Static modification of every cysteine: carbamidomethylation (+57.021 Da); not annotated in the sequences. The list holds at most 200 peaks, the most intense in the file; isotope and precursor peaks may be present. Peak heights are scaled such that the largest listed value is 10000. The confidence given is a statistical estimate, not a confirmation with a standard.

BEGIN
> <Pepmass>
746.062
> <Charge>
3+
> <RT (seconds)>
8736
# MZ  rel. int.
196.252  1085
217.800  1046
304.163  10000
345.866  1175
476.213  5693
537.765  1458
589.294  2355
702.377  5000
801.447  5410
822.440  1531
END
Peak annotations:
304.16  y2 +ER
476.21  y4 +GD
589.29  y5 +L
702.38  y6 +L
801.45  y7 +V
822.44  y15²⁺
Peptide: FGLFGAPPLSEGYVVLLGDER (90%)
Order not shown by the fragments: F1-A6, P7-V14, G18-D19, E20-R21

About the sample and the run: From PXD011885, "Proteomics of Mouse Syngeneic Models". The specimen is from Mus musculus. Conditions of this sample: strain: EL4; tumor type: T cell lymphoma; extract: membrane-enriched fraction. Digest: trypsin. Fragmentation by HCD; spectra measured on Q Exactive.